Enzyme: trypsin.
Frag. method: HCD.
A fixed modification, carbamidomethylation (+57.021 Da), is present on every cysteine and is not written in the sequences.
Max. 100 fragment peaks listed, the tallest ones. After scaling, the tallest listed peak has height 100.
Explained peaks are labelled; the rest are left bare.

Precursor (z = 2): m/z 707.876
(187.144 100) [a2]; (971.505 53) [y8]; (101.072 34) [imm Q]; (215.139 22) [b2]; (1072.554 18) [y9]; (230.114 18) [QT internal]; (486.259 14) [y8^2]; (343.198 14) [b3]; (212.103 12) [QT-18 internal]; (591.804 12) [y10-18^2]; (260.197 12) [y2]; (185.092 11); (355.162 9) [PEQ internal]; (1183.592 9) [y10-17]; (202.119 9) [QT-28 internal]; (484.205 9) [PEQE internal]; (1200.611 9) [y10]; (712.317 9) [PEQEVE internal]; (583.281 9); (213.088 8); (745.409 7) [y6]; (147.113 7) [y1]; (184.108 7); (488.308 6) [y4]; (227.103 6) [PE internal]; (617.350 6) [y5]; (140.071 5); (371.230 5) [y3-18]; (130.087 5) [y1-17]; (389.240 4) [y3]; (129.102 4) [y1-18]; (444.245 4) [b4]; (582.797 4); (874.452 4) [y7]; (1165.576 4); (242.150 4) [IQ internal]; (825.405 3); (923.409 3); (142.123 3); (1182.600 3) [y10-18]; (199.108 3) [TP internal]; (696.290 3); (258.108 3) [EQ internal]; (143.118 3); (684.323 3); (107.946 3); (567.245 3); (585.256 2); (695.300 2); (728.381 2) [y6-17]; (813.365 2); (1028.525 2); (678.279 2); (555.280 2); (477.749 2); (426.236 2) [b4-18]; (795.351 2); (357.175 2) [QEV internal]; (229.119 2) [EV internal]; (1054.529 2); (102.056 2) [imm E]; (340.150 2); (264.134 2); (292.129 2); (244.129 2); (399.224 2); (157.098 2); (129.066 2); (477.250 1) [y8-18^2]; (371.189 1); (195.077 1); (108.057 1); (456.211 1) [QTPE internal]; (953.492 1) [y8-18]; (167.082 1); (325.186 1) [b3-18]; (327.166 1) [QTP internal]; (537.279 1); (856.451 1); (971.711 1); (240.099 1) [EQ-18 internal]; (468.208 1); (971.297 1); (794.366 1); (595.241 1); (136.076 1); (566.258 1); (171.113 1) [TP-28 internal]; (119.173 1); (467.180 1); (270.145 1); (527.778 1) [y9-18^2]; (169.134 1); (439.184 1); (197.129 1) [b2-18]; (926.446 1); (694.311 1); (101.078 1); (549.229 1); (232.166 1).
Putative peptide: TIQTPEQEVELK
Probability correct: 99%
PTMs: none | Explained intensity: 78% | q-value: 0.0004 | Precursor neutral mass: 1413.737 Da | Cleavage: one end was not made by the enzyme | Residues whose order the peaks leave open: T1-I2